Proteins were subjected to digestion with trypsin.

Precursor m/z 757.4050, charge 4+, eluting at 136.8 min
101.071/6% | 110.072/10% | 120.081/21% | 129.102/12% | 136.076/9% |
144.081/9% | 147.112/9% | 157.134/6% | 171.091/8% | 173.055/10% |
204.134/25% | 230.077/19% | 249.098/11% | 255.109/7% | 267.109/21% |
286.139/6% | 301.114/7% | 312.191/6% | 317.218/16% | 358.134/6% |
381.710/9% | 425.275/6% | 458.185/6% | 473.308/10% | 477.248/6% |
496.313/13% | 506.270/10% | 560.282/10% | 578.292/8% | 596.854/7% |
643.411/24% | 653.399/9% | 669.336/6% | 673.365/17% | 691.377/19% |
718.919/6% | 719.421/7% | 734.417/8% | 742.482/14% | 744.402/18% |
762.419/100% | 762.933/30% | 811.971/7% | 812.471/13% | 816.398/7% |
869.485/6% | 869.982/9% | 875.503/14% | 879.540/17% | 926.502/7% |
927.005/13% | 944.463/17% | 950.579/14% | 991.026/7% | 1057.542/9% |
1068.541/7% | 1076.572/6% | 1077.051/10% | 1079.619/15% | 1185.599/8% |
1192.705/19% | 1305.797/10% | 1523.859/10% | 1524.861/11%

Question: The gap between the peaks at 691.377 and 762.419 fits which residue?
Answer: The observed gap, 71.042, agrees with the residue mass of alanine (A), 71.037.

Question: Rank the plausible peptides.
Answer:
1. EHPITLAIGDGANDVSMILEAHVGIGVIGK, secure

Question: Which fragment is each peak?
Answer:
m/z 110.072: imm. H
m/z 129.102: y(1)-H2O
m/z 147.112: y(1)
m/z 173.055: internal-GD
m/z 204.134: y(2)
m/z 230.077: internal-ND
m/z 249.098: b(2)-H2O
m/z 267.109: b(2)
m/z 286.139: internal-IGD
m/z 301.114: internal-AND
m/z 312.191: internal-PIT
m/z 317.218: y(3)
m/z 358.134: internal-DGAN
m/z 381.710: b(7)^2+
m/z 425.275: internal-PITL
m/z 473.308: y(5)
m/z 477.248: b(4)
m/z 496.313: internal-PITLA
m/z 560.282: b(5)-H2O
m/z 578.292: b(5)
m/z 596.854: y(12)^2+
m/z 643.411: y(7)
m/z 653.399: y(13)^2+
m/z 673.365: b(6)-H2O
m/z 691.377: b(6)
m/z 718.919: y(14)^2+
m/z 719.421: y(14)^2+ isotope
m/z 734.417: a(7)
m/z 742.482: y(8)
m/z 744.402: b(7)-H2O
m/z 762.419: b(7)
m/z 811.971: y(16)^2+
m/z 812.471: y(16)^2+ isotope
m/z 869.485: y(17)^2+
m/z 869.982: y(17)^2+ isotope
m/z 875.503: b(8)
m/z 879.540: y(9)
m/z 926.502: y(18)^2+
m/z 927.005: y(18)^2+ isotope
m/z 950.579: y(10)
m/z 1079.619: y(11)
m/z 1192.705: y(12)
m/z 1305.797: y(13)
m/z 1523.859: y(15)
m/z 1524.861: y(15) isotope

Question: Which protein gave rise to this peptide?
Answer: Phospholipid-transporting ATPase IH (Atp11a, P98197), residues 819 to 848 (shared; other genes: 1).

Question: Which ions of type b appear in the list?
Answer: b2, b4, b5, b6, b7 and b8.

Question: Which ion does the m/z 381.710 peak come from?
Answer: The peak at m/z 381.710 is assigned to b(7)^2+, which represents the first 7 residues (EHPITLA), charge 2+.

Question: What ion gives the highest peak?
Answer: Identity of m/z 762.419: b(7) - the first 7 residues (EHPITLA), charge 1+.